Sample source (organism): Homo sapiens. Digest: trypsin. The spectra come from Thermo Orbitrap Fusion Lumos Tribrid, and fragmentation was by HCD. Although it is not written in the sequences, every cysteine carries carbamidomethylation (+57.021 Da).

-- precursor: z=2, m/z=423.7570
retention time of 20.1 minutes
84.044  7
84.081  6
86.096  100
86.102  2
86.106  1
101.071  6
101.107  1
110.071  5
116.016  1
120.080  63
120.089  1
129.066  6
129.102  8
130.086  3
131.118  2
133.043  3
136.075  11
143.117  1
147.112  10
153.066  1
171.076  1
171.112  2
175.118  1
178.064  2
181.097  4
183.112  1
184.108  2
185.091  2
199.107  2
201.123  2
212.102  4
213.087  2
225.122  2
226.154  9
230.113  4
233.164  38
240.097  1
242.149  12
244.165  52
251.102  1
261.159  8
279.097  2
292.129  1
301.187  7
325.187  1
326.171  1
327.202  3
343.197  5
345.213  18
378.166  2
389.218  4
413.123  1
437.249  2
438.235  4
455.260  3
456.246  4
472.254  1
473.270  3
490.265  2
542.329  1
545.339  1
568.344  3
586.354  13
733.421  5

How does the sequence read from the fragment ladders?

Precursor m/z 423.7570, charge 2+, neutral mass 845.499 Da.

y series read C-terminus first; origin at water plus a proton (19.018):
y1 147.112: +128.094 = K
y2 244.165: +97.053 = P
y3 345.213: +101.048 = T
y4 473.270: +128.057 = Q
y5 586.354: +113.084 = L/I
y6 733.421: +147.067 = F
Remaining mass between the last y ion and MH+: 113.09 = L/I

We match the spectrum to LFLQTPK, calculated mass 845.501 Da. Note that the steps do not separate L from I.

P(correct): 99%
Peak assignments:
84.044	Imm-Q-NH3
84.081	Imm-K-NH3
86.096	Imm-L/I
101.071	Imm-Q
101.107	Imm-K
120.080	Imm-F
129.102	y(1)-H2O
130.086	y(1)-NH3
147.112	y(1)
171.112	internal TP-CO
181.097	internal TP-H2O
199.107	internal TP
212.102	internal QT-H2O
226.154	y(2)-H2O
230.113	internal QT
233.164	a(2)
242.149	internal LQ
244.165	y(2)
261.159	b(2)
325.187	internal LQT-H2O
327.202	y(3)-H2O
343.197	internal LQT
345.213	y(3)
389.218	internal FLQ
455.260	y(4)-H2O
456.246	y(4)-NH3
473.270	y(4)
490.265	internal FLQT
568.344	y(5)-H2O
586.354	y(5)
733.421	y(6)